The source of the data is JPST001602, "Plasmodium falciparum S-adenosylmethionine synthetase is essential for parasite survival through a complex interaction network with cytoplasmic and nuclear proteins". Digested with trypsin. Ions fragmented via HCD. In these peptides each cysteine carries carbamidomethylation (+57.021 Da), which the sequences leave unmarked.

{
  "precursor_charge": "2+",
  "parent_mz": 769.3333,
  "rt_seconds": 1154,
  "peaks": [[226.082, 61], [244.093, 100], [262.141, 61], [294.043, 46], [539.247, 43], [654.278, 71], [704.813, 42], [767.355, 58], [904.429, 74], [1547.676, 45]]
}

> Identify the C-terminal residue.
Lysine (K)

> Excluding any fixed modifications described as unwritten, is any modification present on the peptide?
No modification to report.

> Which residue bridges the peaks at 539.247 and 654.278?
The residue mass of aspartate (D) is 115.027, which matches the gap of 115.031.

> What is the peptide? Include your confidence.
ENFNEHIDNYDK
P(correct): 0.99

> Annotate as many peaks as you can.
262.14 -> y2 | 539.25 -> y4 | 654.28 -> y5 | 767.36 -> y6 | 904.43 -> y7 | 704.81 -> y11²⁺ | 244.09 -> b2 | 226.08 -> b2-H2O